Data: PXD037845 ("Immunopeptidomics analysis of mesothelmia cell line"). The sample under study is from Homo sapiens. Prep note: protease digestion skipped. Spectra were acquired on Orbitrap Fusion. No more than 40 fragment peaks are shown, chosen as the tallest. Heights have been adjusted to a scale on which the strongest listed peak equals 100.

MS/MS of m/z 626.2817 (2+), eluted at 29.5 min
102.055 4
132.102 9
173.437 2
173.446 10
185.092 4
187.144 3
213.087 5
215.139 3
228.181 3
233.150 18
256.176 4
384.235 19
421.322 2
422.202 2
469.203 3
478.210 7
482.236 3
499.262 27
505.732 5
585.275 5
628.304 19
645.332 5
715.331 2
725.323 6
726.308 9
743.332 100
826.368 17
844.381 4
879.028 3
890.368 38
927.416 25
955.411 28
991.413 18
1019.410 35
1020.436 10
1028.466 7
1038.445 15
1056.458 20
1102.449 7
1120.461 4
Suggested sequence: RVQDEDM(+15.99)ETL
Confidence in the match: 99%
Calculated mass: 1250.5449 Da | Explained intensity: 77% | Protein's organism: Homo sapiens | Measured neutral mass: 1250.549 Da | Order not fixed by the main ion series: R1-V2
Fragment ions: 102.055 -> imm(E) | 132.102 -> y(1) | 215.139 -> y(2)-H2O | 228.181 -> a(2) | 233.150 -> y(2) | 256.176 -> b(2) | 384.235 -> b(3) | 482.236 -> b(4)-NH3 | 499.262 -> b(4) | 628.304 -> b(5) | 725.323 -> b(6)-H2O | 726.308 -> b(6)-NH3 | 743.332 -> b(6) | 826.368 -> b(7)-CH4SO | 890.368 -> b(7) | 955.411 -> b(8)-CH4SO | 991.413 -> a(8) | 1019.410 -> b(8) | 1056.458 -> b(9)-CH4SO | 1102.449 -> b(9)-H2O | 1120.461 -> b(9)